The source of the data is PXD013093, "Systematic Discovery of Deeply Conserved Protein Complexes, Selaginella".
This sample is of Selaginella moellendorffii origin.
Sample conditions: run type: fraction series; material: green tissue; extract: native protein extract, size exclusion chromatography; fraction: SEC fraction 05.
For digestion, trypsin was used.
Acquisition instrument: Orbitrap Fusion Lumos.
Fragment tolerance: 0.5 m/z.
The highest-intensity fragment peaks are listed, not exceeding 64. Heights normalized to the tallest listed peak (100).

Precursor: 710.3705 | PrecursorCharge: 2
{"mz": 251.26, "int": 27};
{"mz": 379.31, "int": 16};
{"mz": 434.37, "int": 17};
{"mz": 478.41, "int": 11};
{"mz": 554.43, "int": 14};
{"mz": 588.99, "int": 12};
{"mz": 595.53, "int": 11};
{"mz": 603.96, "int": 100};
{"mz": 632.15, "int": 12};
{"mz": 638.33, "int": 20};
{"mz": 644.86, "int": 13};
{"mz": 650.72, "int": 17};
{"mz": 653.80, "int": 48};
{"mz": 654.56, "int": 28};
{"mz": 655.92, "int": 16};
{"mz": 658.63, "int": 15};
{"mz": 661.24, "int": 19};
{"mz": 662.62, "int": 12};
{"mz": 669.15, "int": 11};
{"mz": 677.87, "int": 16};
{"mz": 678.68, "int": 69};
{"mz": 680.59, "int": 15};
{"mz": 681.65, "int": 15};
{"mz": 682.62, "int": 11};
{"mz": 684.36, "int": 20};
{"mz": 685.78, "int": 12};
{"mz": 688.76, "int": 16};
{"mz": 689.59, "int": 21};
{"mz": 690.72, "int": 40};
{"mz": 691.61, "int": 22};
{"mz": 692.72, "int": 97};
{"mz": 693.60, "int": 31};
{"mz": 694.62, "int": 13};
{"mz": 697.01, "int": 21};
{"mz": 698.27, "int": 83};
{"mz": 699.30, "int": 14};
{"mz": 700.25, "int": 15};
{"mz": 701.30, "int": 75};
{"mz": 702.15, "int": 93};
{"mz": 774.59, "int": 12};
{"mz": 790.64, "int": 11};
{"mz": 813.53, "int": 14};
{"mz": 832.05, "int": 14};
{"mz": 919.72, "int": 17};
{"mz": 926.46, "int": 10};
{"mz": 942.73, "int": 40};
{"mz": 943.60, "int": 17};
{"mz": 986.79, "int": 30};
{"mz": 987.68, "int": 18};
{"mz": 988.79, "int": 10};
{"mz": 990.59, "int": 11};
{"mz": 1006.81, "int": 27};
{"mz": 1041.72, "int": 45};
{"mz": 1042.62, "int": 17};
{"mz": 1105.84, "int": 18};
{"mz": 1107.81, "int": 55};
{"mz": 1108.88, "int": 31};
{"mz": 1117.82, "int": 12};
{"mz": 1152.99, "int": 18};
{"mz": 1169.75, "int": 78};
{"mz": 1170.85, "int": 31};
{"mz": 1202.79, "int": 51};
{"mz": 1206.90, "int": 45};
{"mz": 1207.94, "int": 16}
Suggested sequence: NVVTSEKLDTDAK - 99%
PTMs: none
Calculated monoisotopic mass: 1418.7253 Da
Error: +0.8 ppm
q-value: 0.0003
Species: Selaginella moellendorffii
Measured neutral mass: 1418.726 Da
Fragment annotation: y4 at 434.37 | y11++ at 603.96 | y12++ at 653.80 | y6 at 662.62 | p-H2O++ at 701.30 | y7 at 790.64 | y8 at 919.72 | b9 at 986.79 | b9 isotope at 987.68 | y9 at 1006.81 | y10 at 1107.81 | y10 isotope at 1108.88 | b11 at 1202.79 | y11 at 1206.90 | y11 isotope at 1207.94